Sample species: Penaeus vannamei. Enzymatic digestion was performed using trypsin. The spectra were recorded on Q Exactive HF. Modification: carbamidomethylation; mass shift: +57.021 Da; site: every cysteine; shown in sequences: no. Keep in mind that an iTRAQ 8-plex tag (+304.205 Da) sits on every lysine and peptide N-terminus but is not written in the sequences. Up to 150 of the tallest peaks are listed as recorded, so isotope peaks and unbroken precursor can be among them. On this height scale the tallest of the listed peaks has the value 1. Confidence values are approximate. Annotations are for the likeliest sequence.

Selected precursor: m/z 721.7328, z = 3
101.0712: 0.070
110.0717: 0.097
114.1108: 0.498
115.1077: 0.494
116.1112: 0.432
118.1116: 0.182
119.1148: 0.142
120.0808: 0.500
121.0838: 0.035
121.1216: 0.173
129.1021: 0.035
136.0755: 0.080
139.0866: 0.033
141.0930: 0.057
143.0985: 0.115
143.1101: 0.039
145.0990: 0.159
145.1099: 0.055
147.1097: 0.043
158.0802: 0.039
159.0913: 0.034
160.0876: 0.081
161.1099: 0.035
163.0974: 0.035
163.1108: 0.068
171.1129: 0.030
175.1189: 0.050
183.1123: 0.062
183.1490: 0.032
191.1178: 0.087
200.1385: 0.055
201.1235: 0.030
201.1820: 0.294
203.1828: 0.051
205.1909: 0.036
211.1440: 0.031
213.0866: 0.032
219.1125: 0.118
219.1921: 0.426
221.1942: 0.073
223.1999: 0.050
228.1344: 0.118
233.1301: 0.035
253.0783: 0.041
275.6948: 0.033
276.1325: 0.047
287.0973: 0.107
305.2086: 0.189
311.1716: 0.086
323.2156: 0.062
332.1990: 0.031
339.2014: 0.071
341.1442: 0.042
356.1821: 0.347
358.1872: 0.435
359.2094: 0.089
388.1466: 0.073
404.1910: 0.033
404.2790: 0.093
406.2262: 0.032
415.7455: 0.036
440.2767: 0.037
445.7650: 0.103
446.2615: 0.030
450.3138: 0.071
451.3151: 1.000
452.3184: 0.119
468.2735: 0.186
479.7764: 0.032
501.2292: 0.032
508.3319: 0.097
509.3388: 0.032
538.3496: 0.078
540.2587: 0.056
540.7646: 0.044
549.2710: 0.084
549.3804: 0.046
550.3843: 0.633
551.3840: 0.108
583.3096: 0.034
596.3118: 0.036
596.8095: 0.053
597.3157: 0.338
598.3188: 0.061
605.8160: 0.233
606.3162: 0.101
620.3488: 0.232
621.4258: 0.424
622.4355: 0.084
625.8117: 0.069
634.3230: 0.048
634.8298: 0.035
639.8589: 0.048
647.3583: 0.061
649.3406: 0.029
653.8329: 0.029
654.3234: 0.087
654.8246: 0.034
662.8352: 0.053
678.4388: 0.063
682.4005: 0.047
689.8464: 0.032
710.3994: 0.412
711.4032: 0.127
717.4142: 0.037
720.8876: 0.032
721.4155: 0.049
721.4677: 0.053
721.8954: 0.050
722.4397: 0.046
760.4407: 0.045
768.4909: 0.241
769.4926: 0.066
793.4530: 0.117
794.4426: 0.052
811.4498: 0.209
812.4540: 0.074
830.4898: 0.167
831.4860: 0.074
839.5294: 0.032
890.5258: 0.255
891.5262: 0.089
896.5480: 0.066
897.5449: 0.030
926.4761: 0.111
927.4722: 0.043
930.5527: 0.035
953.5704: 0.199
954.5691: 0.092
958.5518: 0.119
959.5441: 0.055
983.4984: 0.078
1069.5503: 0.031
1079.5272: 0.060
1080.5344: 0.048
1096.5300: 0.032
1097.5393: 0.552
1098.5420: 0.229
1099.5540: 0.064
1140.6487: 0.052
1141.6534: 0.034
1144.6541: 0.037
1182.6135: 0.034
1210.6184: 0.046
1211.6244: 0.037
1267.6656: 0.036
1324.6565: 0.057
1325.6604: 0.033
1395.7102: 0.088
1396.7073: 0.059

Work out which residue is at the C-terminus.
K, lysine.

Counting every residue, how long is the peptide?
A total of 15 residues.

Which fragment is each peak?
y1 +K 451.3151, y2 +V 550.3843, y2^2 275.6948, y3 +A 621.4258, y4 +F 768.4909, y5 +A 839.5294, y6 +G 896.5480, y7 +G 953.5704, b1 +Y 468.2735, b2 +E 597.3157, b3 +I 710.3994, b4 +T 811.4498, b5 +N[Deamidated] 926.4761, b6 +G 983.4984, b7 +N 1097.5393, b8 +I 1210.6184, b10 +GG 1324.6565, b11 +A 1395.7102, b7-H2O 1079.5272, a1 440.2767, a3 682.4005, a7 1069.5503, internal IG 171.1129, internal AF-CO 191.1178, internal NI-CO 200.1385, internal AF 219.1125, internal NI 228.1344, internal GAF 276.1325, internal N[Deamidated]GN 287.0973, internal TN[Deamidated]GN 388.1466, imm(Y) 136.0755, reporter 114.1108, reporter 115.1077, reporter 116.1112, reporter 118.1116, reporter 119.1148, reporter 121.1216, y1 iso1 452.3184, y2 iso1 551.3840, b2 iso1 598.3188, b3 iso1 711.4032, y4 iso1 769.4926, b4 iso1 812.4540, y6 iso1 897.5449, b5 iso1 927.4722, y7 iso1 954.5691, b7-H2O iso1 1080.5344, b7 iso1 1098.5420, b7 iso2 1099.5540, b8 iso1 1211.6244, b10 iso1 1325.6604, b11 iso1 1396.7073

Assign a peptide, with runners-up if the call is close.
1. YEITN[Deamidated]GNIGGAFAVK [confident]

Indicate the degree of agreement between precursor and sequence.
m/z (calc) = 721.7350; error = -3.1 ppm.